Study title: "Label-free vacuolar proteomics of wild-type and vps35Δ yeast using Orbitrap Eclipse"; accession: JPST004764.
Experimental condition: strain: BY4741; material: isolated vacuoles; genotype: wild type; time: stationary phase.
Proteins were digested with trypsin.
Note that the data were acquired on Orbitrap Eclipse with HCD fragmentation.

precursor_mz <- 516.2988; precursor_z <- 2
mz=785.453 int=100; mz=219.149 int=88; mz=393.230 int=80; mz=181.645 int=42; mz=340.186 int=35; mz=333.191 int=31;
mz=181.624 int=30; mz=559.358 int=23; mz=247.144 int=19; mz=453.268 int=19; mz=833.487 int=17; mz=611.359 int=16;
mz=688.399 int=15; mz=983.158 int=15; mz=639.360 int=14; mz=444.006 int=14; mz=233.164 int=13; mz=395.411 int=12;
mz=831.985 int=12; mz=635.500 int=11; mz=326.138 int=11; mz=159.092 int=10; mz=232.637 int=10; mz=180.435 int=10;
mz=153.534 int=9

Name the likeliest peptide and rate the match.
VFPELIWK, probability 0.99

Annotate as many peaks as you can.
785.45 is y6, 219.15 is a2, 393.23 is y6(2+), 340.19 is internal PEL, 333.19 is y2, 559.36 is y4, 247.14 is b2, 453.27 is internal PELI, 688.40 is y5, 159.09 is imm W

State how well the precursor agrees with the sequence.
m/z (calc) = 516.2999; error = -2.0 ppm.

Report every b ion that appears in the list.
b2.